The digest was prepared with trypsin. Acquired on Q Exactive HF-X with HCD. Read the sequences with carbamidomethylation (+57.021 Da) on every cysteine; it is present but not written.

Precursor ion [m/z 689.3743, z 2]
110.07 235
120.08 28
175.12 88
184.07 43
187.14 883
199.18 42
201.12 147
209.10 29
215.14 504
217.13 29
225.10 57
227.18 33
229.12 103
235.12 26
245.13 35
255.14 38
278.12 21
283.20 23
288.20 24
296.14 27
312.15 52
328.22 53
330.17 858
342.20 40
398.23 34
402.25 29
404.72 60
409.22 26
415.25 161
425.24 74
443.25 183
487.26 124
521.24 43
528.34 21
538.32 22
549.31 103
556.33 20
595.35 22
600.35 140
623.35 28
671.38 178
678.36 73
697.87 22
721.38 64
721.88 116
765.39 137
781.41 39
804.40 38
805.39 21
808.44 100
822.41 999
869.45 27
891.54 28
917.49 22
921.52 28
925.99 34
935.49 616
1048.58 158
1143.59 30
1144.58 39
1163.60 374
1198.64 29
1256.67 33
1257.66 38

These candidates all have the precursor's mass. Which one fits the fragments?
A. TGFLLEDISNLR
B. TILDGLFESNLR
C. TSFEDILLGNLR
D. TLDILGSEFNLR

D

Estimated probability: 99%
Assignments: 120.08 (imm(F)); 175.12 (y1); 187.14 (a2); 199.18 (int. IL-CO); 201.12 (int. LD-CO); 215.14 (b2); 227.18 (int. IL); 229.12 (int. LD); 288.20 (y2); 312.15 (b3-H2O); 330.17 (b3); 342.20 (int. LDI); 402.25 (y3); 415.25 (a4); 425.24 (b4-H2O); 443.25 (b4); 528.34 (a5); 538.32 (b5-H2O); 549.31 (y4); 556.33 (b5); 678.36 (y5); 765.39 (y6); 804.40 (y7-H2O); 805.39 (y7-NH3); 822.41 (y7); 917.49 (y8-H2O); 935.49 (y8); 1048.58 (y9); 1163.60 (y10)